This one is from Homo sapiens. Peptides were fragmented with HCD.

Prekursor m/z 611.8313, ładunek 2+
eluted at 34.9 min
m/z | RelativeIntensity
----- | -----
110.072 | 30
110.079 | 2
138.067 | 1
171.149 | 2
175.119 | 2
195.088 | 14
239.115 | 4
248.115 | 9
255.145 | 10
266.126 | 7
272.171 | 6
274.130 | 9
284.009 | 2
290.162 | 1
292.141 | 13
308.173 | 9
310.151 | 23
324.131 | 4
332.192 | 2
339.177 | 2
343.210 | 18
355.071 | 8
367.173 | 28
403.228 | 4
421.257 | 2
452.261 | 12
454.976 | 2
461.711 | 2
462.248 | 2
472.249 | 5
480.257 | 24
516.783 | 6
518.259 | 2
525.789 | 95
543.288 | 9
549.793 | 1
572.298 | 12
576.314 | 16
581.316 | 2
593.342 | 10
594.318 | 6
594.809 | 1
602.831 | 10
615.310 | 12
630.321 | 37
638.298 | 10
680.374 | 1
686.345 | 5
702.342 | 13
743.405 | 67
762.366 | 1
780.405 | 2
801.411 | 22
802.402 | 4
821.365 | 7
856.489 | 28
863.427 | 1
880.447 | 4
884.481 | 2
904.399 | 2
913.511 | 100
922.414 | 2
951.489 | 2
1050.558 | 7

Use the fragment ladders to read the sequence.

Precursor m/z 611.8313, charge 2+, neutral mass 1221.648 Da.

The y ladder begins at 19.018 (water plus a proton) and is read from the C-terminus:
y1 175.119: +156.101 = R
y2 272.171: +97.052 = P
y3 343.210: +71.039 = A
y4 472.249: +129.039 = E
y5 543.288: +71.039 = A
y6 630.321: +87.033 = S
y7 743.405: +113.084 = L/I
y8 856.489: +113.084 = L/I
y9 913.511: +57.022 = G
From the last y ion to the whole peptide (MH+): 309.14 = a gap of unknown composition

Here is the b series, read from the N-terminus and starting from a proton (1.007):
b 310.151: +309.144 = a gap of unknown composition
b 367.173: +57.022 = G
b 480.257: +113.084 = L/I
b 593.342: +113.085 = L/I
b 680.374: +87.032 = S
b 880.447: +200.073 = perhaps A + E (order unknown)
b 951.489: +71.042 = A
MH+ minus water minus the last b ion: 253.16 = perhaps P + R (order unknown)

Together the steps give [309.144 Da]GLLSAEAPR, with each open stretch written as its mass. Each L may be isoleucine.

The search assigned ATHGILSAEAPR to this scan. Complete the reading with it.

- ATH: calculated 309.144, observed 309.144
Total: 1221.647 Da calculated, 1221.648 Da from the precursor.

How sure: almost certain, 99%
Annotated peaks: 175.119 y1 +R | 272.171 y2 +P | 343.210 y3 +A | 472.249 y4 +E | 543.288 y5 +A | 630.321 y6 +S | 743.405 y7 +L | 856.489 y8 +I | 913.511 y9 +G | 525.789 y10^2+ +H | 576.314 y11^2+ +T | 310.151 b3 +ATH | 367.173 b4 +G | 480.257 b5 +I | 593.342 b6 +L | 680.374 b7 +S | 880.447 b9 +AE | 951.489 b10 +A | 255.145 y2-NH3 | 516.783 y10-H2O^2+ | 292.141 b3-H2O | 462.248 b5-H2O | 339.177 a4 | 452.261 a5 | 602.831 precursor-H2O^2+ | 195.088 internal HG | 239.115 internal TH | 308.173 internal HGI | 421.257 internal HGIL | 110.072 imm(H)